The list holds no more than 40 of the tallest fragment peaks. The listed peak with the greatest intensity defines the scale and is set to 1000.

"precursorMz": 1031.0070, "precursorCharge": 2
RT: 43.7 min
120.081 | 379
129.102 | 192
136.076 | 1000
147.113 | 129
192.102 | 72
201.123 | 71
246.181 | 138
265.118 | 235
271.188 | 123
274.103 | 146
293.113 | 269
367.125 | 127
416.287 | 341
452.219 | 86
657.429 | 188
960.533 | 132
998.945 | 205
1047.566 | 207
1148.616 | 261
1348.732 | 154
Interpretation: YEDGTFSLTSTSDLQGIVK
Estimated probability: 99%
Mods: none
Precursor mass error: +2.2 ppm
Explained intensity: 86%
Cleavages seen: 9 of 18
Protein's organism: Equus caballus
Precursor neutral mass: 2059.999 Da
Fragment annotation: immonium Y at 136.076, immonium F at 120.081, y4 at 416.287, b2 at 293.113, y11 at 1148.616, a2 at 265.118, y10 at 1047.566, y1-18 at 129.102, y6 at 657.429, y13 at 1348.732, internal DGT at 274.103, y2 at 246.181, y9 at 960.533, y1 at 147.113, internal SL at 201.123

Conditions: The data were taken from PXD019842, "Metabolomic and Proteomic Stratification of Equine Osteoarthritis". The sample was sourced from Equus caballus. Conditions of this sample: material: synovial fluid; extract: native (no depletion). The digestion used trypsin. The experiment used Q Exactive as its mass spectrometer.